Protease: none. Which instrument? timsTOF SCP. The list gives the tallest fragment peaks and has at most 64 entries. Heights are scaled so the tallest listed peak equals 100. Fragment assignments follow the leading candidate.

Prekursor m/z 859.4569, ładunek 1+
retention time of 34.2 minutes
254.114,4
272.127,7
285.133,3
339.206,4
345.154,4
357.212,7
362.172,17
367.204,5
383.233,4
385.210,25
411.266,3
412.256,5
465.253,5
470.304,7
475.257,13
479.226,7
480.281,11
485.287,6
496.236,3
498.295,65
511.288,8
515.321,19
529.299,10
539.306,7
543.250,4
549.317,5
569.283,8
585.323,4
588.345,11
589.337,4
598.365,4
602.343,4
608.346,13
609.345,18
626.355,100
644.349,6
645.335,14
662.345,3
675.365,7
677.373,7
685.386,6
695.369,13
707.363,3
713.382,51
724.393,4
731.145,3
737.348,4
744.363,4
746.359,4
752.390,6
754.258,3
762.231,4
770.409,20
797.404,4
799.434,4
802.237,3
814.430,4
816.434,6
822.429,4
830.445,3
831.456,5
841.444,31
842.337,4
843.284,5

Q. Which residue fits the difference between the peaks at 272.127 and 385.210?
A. The distance between the peaks is 113.083, which fits the residue mass of leucine or isoleucine (L/I), 113.084.

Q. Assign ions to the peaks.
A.
362.172	y4
475.257	y5 +L
588.345	y6 +L
675.365	y7 +S
272.127	b3 +SPS
385.210	b4 +L
498.295	b5 +L
626.355	b6 +Q
713.382	b7 +S
770.409	b8 +G
345.154	y4-NH3
367.204	b4-H2O
480.281	b5-H2O
608.346	b6-H2O
609.345	b6-NH3
695.369	b7-H2O
752.390	b8-H2O
357.212	a4
470.304	a5
598.365	a6
685.386	a7
841.444	precursor-H2O
411.266	int(PSLL)

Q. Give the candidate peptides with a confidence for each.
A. SPSLLQSGA
P(correct): 99%
Alternatives: none found

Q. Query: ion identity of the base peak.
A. The ion b6 gives the peak at m/z 626.355; it corresponds to the first 6 residues (SPSLLQ), charge 1+.